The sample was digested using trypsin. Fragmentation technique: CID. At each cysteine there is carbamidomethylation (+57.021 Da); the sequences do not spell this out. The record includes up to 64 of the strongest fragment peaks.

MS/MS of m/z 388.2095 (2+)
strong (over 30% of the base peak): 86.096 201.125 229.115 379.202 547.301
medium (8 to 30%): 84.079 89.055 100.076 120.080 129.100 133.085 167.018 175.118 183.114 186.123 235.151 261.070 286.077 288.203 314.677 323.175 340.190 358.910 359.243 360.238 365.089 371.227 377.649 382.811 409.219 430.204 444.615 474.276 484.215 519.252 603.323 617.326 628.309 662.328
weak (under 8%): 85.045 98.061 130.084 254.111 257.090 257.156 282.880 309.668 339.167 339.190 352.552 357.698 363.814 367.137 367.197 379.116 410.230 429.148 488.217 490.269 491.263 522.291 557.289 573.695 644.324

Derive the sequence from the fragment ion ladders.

At charge 2+, a precursor m/z of 388.2095 gives a neutral mass of 774.404 Da.

y ions read from the C-terminal end; the starting point is water plus a proton (19.018):
y1 175.118: +156.100 = R
y2 288.203: +113.085 = L/I
y3 359.243: +71.040 = A
y5 547.301: +188.058 = perhaps G + M (order unknown)
y6 662.328: +115.027 = D
Final y -> MH+: 113.08 = L/I

b ladder from the N-terminus, baseline proton = 1.007:
b2 229.115: +228.108 = perhaps D + L/I, or E + V, or M + P (order unknown)
b 488.217: +259.102 = perhaps C(+57.02) + V, or M + Q (order unknown)
Gap between the last b ion and the whole peptide (MH+, less water): 269.18 = perhaps L/I + R (order unknown)

The steps fix LD<188.058>ALR, where a mass stands for residues that they leave open. L stands for leucine or isoleucine, which have the same mass.

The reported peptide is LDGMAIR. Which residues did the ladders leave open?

Gap 188.058 -> GM (188.062)
Peptide mass: 774.406 Da (calculated).

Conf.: fairly high
Annotated peaks:
  86.096 imm. L/I
  547.301 y5
  201.125 a2
  229.115 b2
  379.202 p-H2O++
  662.328 y6
  175.118 y1
  359.243 y3
  288.203 y2
  488.217 b5